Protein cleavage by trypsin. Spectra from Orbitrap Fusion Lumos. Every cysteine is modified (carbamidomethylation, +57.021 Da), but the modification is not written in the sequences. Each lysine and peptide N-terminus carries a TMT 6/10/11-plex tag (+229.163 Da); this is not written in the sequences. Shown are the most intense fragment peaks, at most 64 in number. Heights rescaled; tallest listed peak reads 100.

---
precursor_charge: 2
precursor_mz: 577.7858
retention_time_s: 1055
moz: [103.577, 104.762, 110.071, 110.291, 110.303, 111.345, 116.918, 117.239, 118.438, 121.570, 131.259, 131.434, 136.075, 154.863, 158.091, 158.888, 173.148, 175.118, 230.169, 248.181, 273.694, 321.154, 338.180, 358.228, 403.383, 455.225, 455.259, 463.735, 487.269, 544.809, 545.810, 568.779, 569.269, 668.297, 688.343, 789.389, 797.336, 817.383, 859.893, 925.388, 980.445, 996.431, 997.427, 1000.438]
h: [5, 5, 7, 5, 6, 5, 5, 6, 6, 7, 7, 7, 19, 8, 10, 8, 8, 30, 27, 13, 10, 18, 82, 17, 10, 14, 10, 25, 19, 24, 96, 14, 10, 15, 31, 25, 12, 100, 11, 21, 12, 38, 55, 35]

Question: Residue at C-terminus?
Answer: The residue is arginine (R).

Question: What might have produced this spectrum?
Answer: QESNEYR 0.99

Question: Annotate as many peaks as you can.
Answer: 817.383 = b5; 338.180 = y2; 688.343 = b4; 175.118 = y1; 230.169 = intact tag; 789.389 = a5; 136.075 = Y immonium; 487.269 = b2; 321.154 = y2-NH3; 358.228 = b1; 668.297 = y5; 568.779 = precursor-H2O++; 980.445 = b6; 797.336 = y6; 569.269 = precursor-NH3++; 158.091 = y1-NH3

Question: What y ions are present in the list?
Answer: y1, y2, y5 and y6.